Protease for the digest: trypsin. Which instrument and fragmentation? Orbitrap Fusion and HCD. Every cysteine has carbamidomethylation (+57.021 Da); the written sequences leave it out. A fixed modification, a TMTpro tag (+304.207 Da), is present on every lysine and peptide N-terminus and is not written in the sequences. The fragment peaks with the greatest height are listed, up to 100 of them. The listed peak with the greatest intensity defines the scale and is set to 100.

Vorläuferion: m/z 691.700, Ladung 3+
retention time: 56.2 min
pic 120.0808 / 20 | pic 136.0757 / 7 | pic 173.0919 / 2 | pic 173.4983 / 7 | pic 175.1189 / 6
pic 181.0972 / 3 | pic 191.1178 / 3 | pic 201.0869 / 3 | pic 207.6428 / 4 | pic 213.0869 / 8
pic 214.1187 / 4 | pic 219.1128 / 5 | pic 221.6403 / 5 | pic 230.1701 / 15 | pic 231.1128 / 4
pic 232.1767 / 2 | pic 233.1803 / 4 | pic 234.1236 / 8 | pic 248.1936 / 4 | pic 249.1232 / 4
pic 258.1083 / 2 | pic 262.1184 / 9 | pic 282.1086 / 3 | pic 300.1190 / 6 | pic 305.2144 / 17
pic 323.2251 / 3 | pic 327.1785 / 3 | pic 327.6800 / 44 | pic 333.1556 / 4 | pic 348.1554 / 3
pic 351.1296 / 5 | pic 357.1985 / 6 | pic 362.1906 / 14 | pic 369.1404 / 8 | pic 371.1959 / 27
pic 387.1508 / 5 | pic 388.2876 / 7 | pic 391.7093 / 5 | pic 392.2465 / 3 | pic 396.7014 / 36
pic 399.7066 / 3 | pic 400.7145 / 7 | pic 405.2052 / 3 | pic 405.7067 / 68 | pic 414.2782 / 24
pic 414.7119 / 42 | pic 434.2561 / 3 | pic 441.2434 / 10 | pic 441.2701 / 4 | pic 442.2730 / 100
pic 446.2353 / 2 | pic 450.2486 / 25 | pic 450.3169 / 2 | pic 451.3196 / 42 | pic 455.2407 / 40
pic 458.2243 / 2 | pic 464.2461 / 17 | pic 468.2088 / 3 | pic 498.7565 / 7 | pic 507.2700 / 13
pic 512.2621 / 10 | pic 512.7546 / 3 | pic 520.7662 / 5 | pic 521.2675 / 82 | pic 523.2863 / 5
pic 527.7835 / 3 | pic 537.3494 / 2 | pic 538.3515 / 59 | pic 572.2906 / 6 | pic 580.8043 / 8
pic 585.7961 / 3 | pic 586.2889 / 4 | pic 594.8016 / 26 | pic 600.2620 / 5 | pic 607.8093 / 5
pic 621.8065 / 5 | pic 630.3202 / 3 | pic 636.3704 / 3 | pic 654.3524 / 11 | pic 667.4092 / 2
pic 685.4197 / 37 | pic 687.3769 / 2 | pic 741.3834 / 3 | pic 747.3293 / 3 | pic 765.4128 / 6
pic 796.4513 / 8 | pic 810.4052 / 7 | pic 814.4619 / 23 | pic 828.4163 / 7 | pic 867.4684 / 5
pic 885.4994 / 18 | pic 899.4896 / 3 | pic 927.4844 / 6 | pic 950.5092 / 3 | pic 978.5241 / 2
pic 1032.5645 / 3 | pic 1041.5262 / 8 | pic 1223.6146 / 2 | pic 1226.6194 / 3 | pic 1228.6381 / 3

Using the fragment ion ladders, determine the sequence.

The precursor ion (m/z 691.700, charge 3+) has a neutral mass of 2072.078 Da.

y series | from C-terminus | start H2O + H+ (19.018):
y1 451.3196: +432.3018 = K(+304.21)
y2 538.3515: +87.0319 = S
y3 685.4197: +147.0682 = F
y4 814.4619: +129.0422 = E
y5 885.4994: +71.0375 = A
y6 1032.5645: +147.0651 = F
From the last y ion to the intact peptide (MH+): 1040.52 = a gap, not read here

Stepping through the b ions from the N-terminus, beginning from a proton (1.007):
b1 442.2730: +441.2657 = H with the terminal +304.21
b3 654.3524: +212.0794 = a gap, perhaps D + P
b4 741.3834: +87.0310 = S
b5 828.4163: +87.0329 = S
b6 927.4844: +99.0681 = V
b7 1041.5262: +114.0418 = N

So far the sequence reads H<212.0794>SSVNFAEFSK, with masses in place of the unread parts.

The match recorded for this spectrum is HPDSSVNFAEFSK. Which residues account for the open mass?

212.0794: PD, 212.080 by calculation
The peptide's calculated mass is 2072.082 Da.

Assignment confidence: almost certain, 99%
What each peak is: {"120.0808": "F immonium", "173.0919": "AE-CO internal", "191.1178": "FA-CO internal", "201.0869": "AE internal", "213.0869": "PD internal", "214.1187": "VN internal", "219.1128": "FA internal", "221.6403": "b_1++", "234.1236": "NF-CO internal", "262.1184": "NF internal", "282.1086": "PDS-H2O internal", "300.1190": "PDS internal", "305.2144": "intact tag", "327.6800": "b_3++", "333.1556": "NFA internal", "348.1554": "FAE internal", "362.1906": "b_4-H2O++", "371.1959": "b_4++", "387.1508": "PDSS internal", "405.7067": "b_5-H2O++", "414.2782": "a_1+", "414.7119": "b_5++", "442.2730": "b_1+", "451.3196": "y_1+", "455.2407": "b_6-H2O++", "464.2461": "b_6++", "512.2621": "b_7-H2O++", "512.7546": "b_7-NH3++", "521.2675": "b_7++", "538.3515": "y_2+", "585.7961": "b_8-H2O++", "586.2889": "b_8-NH3++", "594.8016": "b_8++", "600.2620": "PDSSVN internal", "621.8065": "b_9-NH3++", "630.3202": "b_9++", "654.3524": "b_3+", "667.4092": "y_3-H2O+", "685.4197": "y_3+", "741.3834": "b_4+", "796.4513": "y_4-H2O+", "810.4052": "b_5-H2O+", "814.4619": "y_4+", "828.4163": "b_5+", "885.4994": "y_5+", "899.4896": "a_6+", "927.4844": "b_6+", "1032.5645": "y_6+", "1041.5262": "b_7+"}